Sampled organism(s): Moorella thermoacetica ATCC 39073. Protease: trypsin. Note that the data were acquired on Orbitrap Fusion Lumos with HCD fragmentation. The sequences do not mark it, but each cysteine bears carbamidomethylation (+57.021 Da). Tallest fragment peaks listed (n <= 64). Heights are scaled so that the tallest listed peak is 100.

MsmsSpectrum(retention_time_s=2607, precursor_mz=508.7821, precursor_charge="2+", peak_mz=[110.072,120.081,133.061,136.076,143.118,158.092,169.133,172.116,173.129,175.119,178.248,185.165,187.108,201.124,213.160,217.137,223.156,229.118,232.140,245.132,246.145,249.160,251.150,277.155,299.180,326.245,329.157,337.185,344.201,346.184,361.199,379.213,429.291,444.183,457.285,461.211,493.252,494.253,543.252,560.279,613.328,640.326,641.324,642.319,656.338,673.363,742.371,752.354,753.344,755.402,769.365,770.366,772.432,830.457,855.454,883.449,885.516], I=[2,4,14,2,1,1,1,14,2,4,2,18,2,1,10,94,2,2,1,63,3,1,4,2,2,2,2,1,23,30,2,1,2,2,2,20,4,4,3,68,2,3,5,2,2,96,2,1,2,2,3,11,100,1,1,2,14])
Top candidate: MLVIVDNGR
Match confidence: 0.99
PTMs: none
Chemical formula: C43H77N13O13S
Explained intensity: 84%
Bond coverage: 8 of 8
Species: Moorella thermoacetica
Precursor neutral mass: 1015.550 Da
Order not shown by the fragments: none
Annotated peaks:
  175.12 y1
  232.14 y2
  346.18 y3
  461.21 y4
  560.28 y5
  673.36 y6
  337.19 y6^2
  772.43 y7
  885.52 y8
  245.13 b2
  344.20 b3
  457.29 b4
  158.09 y1-NH3
  329.16 y3-NH3
  444.18 y4-NH3
  543.25 y5-NH3
  656.34 y6-NH3
  755.40 y7-NH3
  217.14 a2
  429.29 a4
  185.17 internal LV-CO
  213.16 internal LV
  326.25 internal LVI